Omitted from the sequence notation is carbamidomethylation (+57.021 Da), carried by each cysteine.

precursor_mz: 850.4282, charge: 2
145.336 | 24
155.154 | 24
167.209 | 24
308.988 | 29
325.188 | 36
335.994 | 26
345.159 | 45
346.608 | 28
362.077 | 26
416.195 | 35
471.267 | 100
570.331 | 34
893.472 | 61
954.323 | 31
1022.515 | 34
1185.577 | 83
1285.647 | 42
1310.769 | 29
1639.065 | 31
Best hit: ALCAVYEHWVPQAR (90%)
Mods: only the fixed ones
Elemental formula: C77H114N22O20S
Error: +6.9 ppm
Protein match: UDP-glucose 6-dehydrogenase (UGDH, A0A671TG35)
Organism: Sparus aurata
Order not fixed by the main ion series: A1-C3, H8-W9, P11-R14
Peak labels: 471.267 (y4); 570.331 (y5); 893.472 (y7); 1022.515 (y8); 1185.577 (y9); 345.159 (b3); 416.195 (b4); 325.188 (int. VPQ)

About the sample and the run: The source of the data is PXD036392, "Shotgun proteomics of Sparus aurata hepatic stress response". Organism of origin: Sparus aurata. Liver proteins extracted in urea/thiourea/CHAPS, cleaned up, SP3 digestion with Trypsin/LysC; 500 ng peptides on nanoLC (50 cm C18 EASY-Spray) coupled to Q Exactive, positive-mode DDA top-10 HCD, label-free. Conditions of this sample: material: liver; trial: net handling; time: 45 days. Protease for the digest: trypsin. MS/MS acquired on Q Exactive.